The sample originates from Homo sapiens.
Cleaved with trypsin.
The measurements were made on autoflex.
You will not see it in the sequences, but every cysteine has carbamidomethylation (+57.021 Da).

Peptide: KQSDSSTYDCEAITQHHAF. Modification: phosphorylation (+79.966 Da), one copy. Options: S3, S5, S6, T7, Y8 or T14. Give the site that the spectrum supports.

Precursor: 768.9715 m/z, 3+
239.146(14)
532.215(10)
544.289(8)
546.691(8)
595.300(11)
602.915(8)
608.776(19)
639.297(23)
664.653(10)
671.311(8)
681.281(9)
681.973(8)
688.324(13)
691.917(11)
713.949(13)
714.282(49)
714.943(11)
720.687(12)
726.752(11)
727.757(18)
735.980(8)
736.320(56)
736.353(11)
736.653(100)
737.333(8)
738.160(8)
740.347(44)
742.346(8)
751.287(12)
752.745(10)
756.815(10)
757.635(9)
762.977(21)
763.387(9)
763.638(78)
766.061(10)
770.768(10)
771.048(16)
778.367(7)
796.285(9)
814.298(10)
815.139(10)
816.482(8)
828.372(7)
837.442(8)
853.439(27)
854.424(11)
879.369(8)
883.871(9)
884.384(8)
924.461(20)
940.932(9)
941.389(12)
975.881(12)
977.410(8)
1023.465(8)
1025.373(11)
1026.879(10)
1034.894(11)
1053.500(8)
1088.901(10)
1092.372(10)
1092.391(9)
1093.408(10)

There is a fit between y15^2 at 883.871 and y16^2 at 941.389 and S3, and none between y15^2 at 883.871 and y16^2 at 941.389 and S5. The signal assigned to y15^2 at 883.871 and y16^2 at 941.389 is compatible with S3 and not with S6. The signal assigned to y15^2 at 883.871 and y16^2 at 941.389 is compatible with S3 and not with T7. Assigned site S3: KQS[Phospho]DSSTYDCEAITQHHAF.

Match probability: 85%
Competing matches: KQSDS[Phospho]STYDCEAITQHHAF	10%
Peak labels (best match):
639.297 → y5
740.347 → y6
853.439 → y7
924.461 → y8
1053.500 → y9
883.871 → y15^2
941.389 → y16^2
1088.901 → y18^2
814.298 → b7
1092.391 → b9
546.691 → b9^2
726.752 → b12^2
1034.894 → b17^2
975.881 → y17-H3PO4^2
239.146 → b2-H2O
796.285 → b7-H2O
879.369 → b8-H3PO4
736.320 → parent-H3PO4^3
762.977 → parent-H2O^3
736.653 → parent-H3PO4^3 iso1